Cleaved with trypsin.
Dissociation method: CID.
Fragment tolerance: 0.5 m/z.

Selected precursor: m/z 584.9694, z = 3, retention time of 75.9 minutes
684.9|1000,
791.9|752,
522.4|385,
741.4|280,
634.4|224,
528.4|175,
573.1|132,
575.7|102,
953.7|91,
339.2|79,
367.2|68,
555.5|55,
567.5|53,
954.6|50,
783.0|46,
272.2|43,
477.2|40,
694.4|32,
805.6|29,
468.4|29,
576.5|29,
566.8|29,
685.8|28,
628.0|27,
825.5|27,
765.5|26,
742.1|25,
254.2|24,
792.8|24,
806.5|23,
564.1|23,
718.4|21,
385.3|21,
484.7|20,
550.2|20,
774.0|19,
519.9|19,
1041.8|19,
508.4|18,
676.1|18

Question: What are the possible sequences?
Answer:
1. GITITSAATTAAWEGHR[Label:13C(6)15N(4)] 0.99

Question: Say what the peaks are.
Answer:
254.2	b3-H2O
272.2	b3
367.2	b4-H2O
385.3	b4
468.4	b5-H2O
528.4	y15+++
573.1	b6
634.4	y12++
684.9	y13++
694.4	y5
741.4	y14++
765.5	y6
783.0	y15-H2O++
791.9	y15++